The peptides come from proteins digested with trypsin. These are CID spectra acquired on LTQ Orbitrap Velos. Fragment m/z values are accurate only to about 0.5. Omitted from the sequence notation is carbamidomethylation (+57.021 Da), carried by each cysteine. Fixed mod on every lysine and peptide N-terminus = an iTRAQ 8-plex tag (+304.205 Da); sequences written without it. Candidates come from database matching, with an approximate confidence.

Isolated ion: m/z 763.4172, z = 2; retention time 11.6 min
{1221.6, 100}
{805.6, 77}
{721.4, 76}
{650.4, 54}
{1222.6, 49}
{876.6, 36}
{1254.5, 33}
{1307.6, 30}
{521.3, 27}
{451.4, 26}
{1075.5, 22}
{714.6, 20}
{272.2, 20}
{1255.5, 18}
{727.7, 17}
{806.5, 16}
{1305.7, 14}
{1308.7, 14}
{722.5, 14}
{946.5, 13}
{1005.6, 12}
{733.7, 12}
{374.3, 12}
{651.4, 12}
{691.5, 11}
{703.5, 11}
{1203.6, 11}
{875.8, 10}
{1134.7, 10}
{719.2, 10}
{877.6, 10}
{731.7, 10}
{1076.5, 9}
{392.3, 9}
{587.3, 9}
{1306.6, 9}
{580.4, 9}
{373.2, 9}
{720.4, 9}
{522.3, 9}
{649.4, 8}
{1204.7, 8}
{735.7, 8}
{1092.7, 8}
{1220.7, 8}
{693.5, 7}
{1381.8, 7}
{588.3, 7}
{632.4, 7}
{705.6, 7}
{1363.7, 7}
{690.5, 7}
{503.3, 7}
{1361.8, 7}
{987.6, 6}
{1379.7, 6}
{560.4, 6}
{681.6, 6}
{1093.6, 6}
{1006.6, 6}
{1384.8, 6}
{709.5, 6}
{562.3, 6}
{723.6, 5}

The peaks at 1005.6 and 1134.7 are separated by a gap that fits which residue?
The match is glutamate (E): gap 129.1, residue mass 129.0.

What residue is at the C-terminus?
Lysine, i.e. K.

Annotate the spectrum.
- 392.3: b1
- 451.4: y1
- 521.3: b2
- 522.3: b2 isotope
- 562.3: y2-H2O
- 580.4: y2
- 632.4: b3-H2O
- 650.4: b3
- 651.4: b3 isotope
- 690.5: y3-H2O
- 691.5: y3-NH3
- 693.5: a4
- 703.5: b4-H2O
- 721.4: b4
- 722.5: b4 isotope
- 805.6: y4
- 806.5: y4 isotope
- 876.6: y5
- 877.6: y5 isotope
- 946.5: b6
- 987.6: y6-H2O
- 1005.6: y6
- 1006.6: y6 isotope
- 1075.5: b7
- 1076.5: b7 isotope
- 1134.7: y7

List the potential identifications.
* SEEAPQEK, 0.99

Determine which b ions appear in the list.
b1, b2, b3, b4, b6 and b7.

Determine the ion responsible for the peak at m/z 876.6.
That's y5 at m/z 876.6, in other words the last 5 residues (APQEK), charge 1+.

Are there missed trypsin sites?
None were missed.